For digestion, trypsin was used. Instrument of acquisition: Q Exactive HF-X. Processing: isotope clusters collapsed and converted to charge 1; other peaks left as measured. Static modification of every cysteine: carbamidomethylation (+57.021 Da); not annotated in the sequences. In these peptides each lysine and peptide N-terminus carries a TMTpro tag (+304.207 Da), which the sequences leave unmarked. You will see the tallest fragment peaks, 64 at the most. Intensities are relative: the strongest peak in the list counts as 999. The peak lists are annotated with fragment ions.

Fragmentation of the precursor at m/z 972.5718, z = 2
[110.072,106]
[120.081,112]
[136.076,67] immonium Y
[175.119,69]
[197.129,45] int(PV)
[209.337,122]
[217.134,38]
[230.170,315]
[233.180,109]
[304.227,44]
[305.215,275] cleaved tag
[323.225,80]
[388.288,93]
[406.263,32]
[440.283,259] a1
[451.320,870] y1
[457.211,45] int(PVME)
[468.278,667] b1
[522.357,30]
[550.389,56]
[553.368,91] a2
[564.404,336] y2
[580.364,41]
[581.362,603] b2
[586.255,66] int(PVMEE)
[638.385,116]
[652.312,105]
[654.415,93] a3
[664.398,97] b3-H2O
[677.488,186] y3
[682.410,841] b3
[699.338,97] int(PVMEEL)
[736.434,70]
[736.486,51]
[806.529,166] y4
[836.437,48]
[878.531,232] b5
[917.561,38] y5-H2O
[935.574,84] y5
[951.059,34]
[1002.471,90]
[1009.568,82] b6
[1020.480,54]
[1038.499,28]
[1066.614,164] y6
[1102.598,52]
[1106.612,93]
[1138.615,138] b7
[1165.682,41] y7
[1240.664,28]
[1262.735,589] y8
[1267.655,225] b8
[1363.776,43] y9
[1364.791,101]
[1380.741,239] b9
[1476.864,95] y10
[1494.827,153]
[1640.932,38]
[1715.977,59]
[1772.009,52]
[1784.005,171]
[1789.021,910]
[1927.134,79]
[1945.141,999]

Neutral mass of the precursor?
Take the m/z, subtract 1.00728, multiply what remains by 2, and you get 1943.129 Da.

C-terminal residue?
Lysine (K).

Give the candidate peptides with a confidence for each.
YLTPVMEELLK
Confidence: secure, 99%